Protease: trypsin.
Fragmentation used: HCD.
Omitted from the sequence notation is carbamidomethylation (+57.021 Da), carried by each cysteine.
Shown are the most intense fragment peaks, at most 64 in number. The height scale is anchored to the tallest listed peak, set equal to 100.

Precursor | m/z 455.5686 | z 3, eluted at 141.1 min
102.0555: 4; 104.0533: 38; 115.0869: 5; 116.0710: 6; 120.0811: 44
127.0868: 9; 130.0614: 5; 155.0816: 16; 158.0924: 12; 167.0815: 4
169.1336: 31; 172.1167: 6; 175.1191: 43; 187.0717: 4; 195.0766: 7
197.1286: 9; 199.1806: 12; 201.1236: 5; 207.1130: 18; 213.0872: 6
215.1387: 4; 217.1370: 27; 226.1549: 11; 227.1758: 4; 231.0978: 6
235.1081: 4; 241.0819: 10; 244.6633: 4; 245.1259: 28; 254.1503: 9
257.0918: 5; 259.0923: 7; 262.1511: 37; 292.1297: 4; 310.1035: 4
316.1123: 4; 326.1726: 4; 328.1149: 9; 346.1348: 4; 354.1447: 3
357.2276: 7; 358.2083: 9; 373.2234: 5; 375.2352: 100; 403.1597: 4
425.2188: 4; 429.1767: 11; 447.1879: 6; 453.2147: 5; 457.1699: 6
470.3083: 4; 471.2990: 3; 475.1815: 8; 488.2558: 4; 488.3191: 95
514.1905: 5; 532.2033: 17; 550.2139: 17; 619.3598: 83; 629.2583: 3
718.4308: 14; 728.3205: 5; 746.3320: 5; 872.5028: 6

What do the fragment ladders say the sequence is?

Neutral mass 1363.684 Da (precursor m/z 455.5686, 3+).

y ions in order from the C-terminus, measured from water plus a proton (19.018):
y1 175.1191: +156.1013 = R
y2 262.1511: +87.0320 = S
y3 375.2352: +113.0841 = L/I
y4 488.3191: +113.0839 = L/I
y5 619.3598: +131.0407 = M
y6 718.4308: +99.0710 = V
y8 872.5028: +154.0720 = a gap consistent with G + P
From the last y ion to the whole peptide (MH+): 492.19 = unidentified residues

From the N-terminus, the b series, with one proton (1.007) as its origin:
b2 259.0923: +258.0850 = possibly E + E
b 550.2139: +291.1216 = a gap consistent with Q + Y
b 746.3320: +196.1181 = a gap consistent with P + V

b 259.0923 plus y 872.5028 differs from the neutral mass plus two protons by 234.10 = a gap consistent with A + Y, or F + S, or H + P
b 550.2139 plus y 872.5028 differs from the neutral mass plus two protons by 57.02 = G
b 550.2139 plus y 718.4308 differs from the neutral mass plus two protons by 97.05 = P

These singly charged ions give only part of the sequence: (258.0850 Da)(234.10 Da)GPVMLLSR. L is written for L/I.

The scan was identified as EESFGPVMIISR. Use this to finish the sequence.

Gap 258.0850 -> EE (258.085)
Gap 234.10 -> SF (234.100)
Its calculated mass is 1363.681 Da, and the precursor gives 1363.684.

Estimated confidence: 99%
Annotated peaks:
102.0555	a1
104.0533	imm. M
120.0811	imm. F
127.0868	internal-GP-CO
155.0816	internal-GP
158.0924	y1-NH3
169.1336	internal-PV-CO
175.1191	y1
197.1286	internal-PV
199.1806	internal-II-CO
201.1236	internal-IS
207.1130	internal-SF-CO
227.1758	internal-II
231.0978	a2
235.1081	internal-SF
241.0819	b2-H2O
244.6633	y4(2+)
245.1259	y2-NH3
254.1503	internal-GPV
259.0923	b2
262.1511	y2
292.1297	internal-SFG
328.1149	b3-H2O
357.2276	y3-H2O
358.2083	y3-NH3
375.2352	y3
470.3083	y4-H2O
475.1815	b4-H2O
488.3191	y4
532.2033	b5-H2O
550.2139	b5
619.3598	y5
629.2583	b6-H2O
718.4308	y6
728.3205	b7-H2O
746.3320	b7
872.5028	y8